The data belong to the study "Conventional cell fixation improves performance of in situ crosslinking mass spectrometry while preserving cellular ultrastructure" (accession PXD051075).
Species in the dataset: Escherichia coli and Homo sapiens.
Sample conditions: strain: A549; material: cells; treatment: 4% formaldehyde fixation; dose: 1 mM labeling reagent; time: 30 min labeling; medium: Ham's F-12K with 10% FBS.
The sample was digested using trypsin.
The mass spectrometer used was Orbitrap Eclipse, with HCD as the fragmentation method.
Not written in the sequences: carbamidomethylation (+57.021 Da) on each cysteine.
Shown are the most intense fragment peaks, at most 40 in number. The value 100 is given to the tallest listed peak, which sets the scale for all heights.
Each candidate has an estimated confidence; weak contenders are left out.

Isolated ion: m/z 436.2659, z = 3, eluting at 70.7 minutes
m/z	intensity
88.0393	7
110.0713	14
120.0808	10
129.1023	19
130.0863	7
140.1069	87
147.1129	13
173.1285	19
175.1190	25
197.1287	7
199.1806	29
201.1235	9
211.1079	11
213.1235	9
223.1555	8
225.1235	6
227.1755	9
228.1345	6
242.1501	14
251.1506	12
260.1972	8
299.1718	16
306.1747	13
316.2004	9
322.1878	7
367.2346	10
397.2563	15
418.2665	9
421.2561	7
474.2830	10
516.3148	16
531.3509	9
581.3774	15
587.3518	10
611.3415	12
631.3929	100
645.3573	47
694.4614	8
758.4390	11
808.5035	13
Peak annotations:
110.0713 imm H
129.1023 y1-H2O
130.0863 y1-NH3
147.1129 y1
260.1972 y2
299.1718 b2
397.2563 y3
581.3774 y4
694.4614 y5
808.5035 y6
Proposed sequence: NK[+56.0262]SLNLK[+56.0262]HIK - good
PTMs: propionylation on K2 and propionylation on K7 | Formula: C59H103N17O16 | Error: -0.8 ppm | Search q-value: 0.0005 | Measured neutral mass: 1305.776 Da | Order not fixed by the main ion series: N1-K2, S3-L4